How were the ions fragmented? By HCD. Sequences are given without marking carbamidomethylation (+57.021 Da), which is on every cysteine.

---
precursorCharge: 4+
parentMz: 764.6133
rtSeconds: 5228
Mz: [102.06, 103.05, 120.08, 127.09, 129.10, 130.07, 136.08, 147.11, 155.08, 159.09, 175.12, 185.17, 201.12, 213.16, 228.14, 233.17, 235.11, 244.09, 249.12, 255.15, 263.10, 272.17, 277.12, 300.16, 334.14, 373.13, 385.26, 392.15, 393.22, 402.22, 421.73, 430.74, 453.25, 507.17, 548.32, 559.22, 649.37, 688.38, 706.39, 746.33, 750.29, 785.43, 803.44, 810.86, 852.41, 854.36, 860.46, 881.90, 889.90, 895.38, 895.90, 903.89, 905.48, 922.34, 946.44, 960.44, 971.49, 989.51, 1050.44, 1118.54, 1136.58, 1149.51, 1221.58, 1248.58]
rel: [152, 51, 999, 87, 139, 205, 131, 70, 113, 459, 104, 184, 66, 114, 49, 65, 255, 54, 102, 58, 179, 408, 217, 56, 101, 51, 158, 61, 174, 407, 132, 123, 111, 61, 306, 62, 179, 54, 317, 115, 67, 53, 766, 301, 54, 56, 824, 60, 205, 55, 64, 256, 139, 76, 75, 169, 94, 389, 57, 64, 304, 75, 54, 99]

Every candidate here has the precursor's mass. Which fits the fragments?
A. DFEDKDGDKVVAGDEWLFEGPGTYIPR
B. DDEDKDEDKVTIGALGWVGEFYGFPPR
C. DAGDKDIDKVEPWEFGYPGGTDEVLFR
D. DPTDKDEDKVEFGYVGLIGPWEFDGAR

The peptide is DFEDKDGDKVVAGDEWLFEGPGTYIPR (A).

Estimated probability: 99%
Marked peaks: imm E at 102.06, imm F at 120.08, int(GP-CO) at 127.09, imm Y at 136.08, int(GP) at 155.08, imm W at 159.09, y1 at 175.12, int(VAG) at 228.14, a2 at 235.11, int(AGD) at 244.09, int(FE-CO) at 249.12, y2-NH3 at 255.15, b2 at 263.10, y2 at 272.17, int(FE) at 277.12, int(FEG) at 334.14, int(AGDE) at 373.13, y3 at 385.26, b3 at 392.15, y7-H2O²⁺ at 393.22, y7²⁺ at 402.22, y8-H2O²⁺ at 421.73, y8²⁺ at 430.74, b4 at 507.17, y4 at 548.32, y5 at 649.37, y6-H2O at 688.38, y6 at 706.39, b14²⁺ at 746.33, b6 at 750.29, y7-H2O at 785.43, y7 at 803.44, b15²⁺ at 810.86, y8 at 860.46, b16-NH3²⁺ at 895.38, b16²⁺ at 903.89, b8 at 922.34, b17²⁺ at 960.44, y9-H2O at 971.49, y9 at 989.51, b9 at 1050.44, y10 at 1136.58, b10 at 1149.51, b11 at 1248.58